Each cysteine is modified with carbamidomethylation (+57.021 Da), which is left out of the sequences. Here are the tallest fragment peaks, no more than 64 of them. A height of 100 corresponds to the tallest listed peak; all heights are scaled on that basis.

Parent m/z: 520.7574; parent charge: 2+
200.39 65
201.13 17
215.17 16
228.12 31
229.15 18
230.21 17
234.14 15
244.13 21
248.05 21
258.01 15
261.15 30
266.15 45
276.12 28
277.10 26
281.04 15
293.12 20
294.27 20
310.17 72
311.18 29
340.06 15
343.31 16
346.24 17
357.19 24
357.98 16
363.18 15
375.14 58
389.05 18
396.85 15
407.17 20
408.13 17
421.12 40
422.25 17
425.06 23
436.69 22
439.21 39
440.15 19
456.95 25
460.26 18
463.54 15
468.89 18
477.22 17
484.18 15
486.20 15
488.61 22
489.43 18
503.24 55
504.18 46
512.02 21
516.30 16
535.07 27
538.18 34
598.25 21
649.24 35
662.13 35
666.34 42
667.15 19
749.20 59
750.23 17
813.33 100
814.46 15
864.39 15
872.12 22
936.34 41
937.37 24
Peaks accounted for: 310.17 = y2, 439.21 = y3, 538.18 = y4, 666.34 = y5, 813.33 = y6, 407.17 = y6²⁺, 228.12 = b2, 375.14 = b3, 503.24 = b4, 293.12 = y2-NH3, 357.19 = b3-H2O, 486.20 = b4-NH3, 512.02 = precursor-H2O²⁺, 667.15 = y5 iso1, 814.46 = y6 iso1
Matches:
  NIM(+15.99)QVEYK - very strong
Modified residues: oxidation on M3; Formula: C45H73N11O15S; Calculated monoisotopic mass: 1039.5008 Da; Precursor error: -0.6 ppm; Bond coverage: 5 of 7; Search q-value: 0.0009; Protein's organism: Bacillus subtilis; Measured neutral mass: 1039.500 Da; Residues the ladder does not order: N1-I2, Y7-K8

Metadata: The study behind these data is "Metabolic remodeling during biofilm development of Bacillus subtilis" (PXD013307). The biological source of the sample is Bacillus subtilis subsp. subtilis NCIB 3610 = ATCC 6051 = DSM 10. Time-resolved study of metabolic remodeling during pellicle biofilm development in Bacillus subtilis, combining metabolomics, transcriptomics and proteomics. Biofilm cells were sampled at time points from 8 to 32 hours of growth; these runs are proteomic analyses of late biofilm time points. Conditions of this sample: strain: NCIB 3610; material: pellicle biofilm cells; time: 32 h. The digesting enzyme was trypsin. Spectra were acquired by HCD fragmentation. Expect fragment mass errors of up to 0.5 m/z.